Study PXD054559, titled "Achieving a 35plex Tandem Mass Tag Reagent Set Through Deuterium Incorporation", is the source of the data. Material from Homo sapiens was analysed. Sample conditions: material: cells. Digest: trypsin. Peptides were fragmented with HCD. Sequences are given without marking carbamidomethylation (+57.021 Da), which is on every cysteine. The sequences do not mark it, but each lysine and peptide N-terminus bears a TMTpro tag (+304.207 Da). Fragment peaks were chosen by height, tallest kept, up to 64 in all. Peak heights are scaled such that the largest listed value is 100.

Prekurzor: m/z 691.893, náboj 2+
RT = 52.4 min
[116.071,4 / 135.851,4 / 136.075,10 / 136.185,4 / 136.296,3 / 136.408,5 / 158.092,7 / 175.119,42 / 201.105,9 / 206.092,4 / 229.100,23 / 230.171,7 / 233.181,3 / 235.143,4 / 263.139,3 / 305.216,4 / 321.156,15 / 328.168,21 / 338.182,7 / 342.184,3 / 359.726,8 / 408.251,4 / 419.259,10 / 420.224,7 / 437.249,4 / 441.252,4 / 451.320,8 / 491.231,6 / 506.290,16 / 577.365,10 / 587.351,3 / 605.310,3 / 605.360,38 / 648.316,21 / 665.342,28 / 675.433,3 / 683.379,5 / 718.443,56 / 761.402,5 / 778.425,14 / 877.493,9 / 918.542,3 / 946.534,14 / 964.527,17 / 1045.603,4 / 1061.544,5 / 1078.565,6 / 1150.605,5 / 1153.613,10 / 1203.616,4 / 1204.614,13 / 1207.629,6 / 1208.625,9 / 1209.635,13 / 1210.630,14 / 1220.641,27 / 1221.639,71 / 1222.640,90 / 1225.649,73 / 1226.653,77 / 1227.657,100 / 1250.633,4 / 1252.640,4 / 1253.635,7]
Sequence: NSVLPMVYR
Est. probability: 99%
Could also be: none found
PTMs: only the fixed ones; Molecular formula: C56[13C]7H104N14[15N]2O16S; Calculated monoisotopic mass: 1381.7712 Da; Intensity explained: 38%; Cleavages seen: 7 of 8; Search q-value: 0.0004; Species: Homo sapiens; Neutral mass: 1381.771 Da; Residues whose order the peaks leave open: P5-M6
Interpreted peaks:
[116.071,4 unknown / 135.851,4 unknown / 136.075,10 Imm-Y / 136.185,4 unknown / 136.296,3 unknown / 136.408,5 unknown / 158.092,7 y1-NH3 / 175.119,42 y1 / 201.105,9 unknown / 206.092,4 unknown / 229.100,23 unknown / 230.171,7 unknown / 233.181,3 unknown / 235.143,4 unknown / 263.139,3 unknown / 305.216,4 whole tag / 321.156,15 y2-NH3 / 328.168,21 internal-PMV / 338.182,7 y2 / 342.184,3 internal-LPM / 359.726,8 unknown / 408.251,4 unknown / 419.259,10 b1 / 420.224,7 y3-NH3 / 437.249,4 y3 / 441.252,4 internal-VLPM / 451.320,8 unknown / 491.231,6 internal-PMVY / 506.290,16 b2 / 577.365,10 a3 / 587.351,3 b3-H2O / 605.310,3 unknown / 605.360,38 b3 / 648.316,21 y5-NH3 / 665.342,28 y5 / 675.433,3 unknown / 683.379,5 precursor-NH3++ / 718.443,56 b4 / 761.402,5 y6-NH3 / 778.425,14 y6 / 877.493,9 y7 / 918.542,3 a6 / 946.534,14 b6 / 964.527,17 y8 / 1045.603,4 b7 / 1061.544,5 unknown / 1078.565,6 unknown / 1150.605,5 unknown / 1153.613,10 unknown / 1203.616,4 unknown / 1204.614,13 unknown / 1207.629,6 unknown / 1208.625,9 unknown / 1209.635,13 unknown / 1210.630,14 unknown / 1220.641,27 unknown / 1221.639,71 unknown / 1222.640,90 unknown / 1225.649,73 unknown / 1226.653,77 unknown / 1227.657,100 unknown / 1250.633,4 unknown / 1252.640,4 unknown / 1253.635,7 unknown]